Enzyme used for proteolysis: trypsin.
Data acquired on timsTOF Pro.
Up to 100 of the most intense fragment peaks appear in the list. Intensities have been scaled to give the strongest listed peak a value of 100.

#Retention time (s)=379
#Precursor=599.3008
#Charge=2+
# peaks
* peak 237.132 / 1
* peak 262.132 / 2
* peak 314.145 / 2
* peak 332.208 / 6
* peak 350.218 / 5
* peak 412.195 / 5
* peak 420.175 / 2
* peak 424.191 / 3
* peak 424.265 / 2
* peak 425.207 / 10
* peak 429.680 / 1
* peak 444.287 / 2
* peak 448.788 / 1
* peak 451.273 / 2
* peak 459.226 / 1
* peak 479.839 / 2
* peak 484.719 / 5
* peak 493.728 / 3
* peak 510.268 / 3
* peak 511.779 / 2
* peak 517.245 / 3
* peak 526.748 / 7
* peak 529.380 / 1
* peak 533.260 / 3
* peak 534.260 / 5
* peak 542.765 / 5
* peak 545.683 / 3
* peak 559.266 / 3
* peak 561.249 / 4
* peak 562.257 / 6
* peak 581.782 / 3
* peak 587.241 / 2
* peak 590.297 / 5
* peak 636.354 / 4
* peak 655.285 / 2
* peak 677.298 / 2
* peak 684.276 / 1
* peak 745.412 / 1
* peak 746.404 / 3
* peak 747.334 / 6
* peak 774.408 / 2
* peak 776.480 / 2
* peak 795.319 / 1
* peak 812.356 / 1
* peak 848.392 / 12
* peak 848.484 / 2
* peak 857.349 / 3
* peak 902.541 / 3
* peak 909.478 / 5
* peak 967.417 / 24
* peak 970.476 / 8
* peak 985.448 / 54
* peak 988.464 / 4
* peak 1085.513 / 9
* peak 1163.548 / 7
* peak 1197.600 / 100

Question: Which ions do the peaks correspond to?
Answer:
332.208,b3-H2O
350.218,b3
425.207,y3
451.273,b4
484.719,y8-NH3²⁺
517.245,b9-H2O²⁺
542.765,y9²⁺
562.257,y4
590.297,precursor-H2O²⁺
636.354,b6
747.334,y6
848.392,y7
985.448,y8
1197.600,precursor

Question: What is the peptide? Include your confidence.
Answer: LVHTGQHYDK
Posterior probability: 99%

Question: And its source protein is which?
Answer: UDP-N-acetylglucosamine 2-epimerase (Non-hydrolysing) (SAMN05444388_101907, A0A1M5HL43), residues 37 to 46 (not unique: other genes encoding it, 1).

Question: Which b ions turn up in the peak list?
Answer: b3, b4 and b6.

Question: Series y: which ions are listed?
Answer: y3, y4, y6, y7, y8 and y9.

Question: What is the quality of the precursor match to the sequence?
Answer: Computed m/z 599.3042, giving -5.7 ppm error.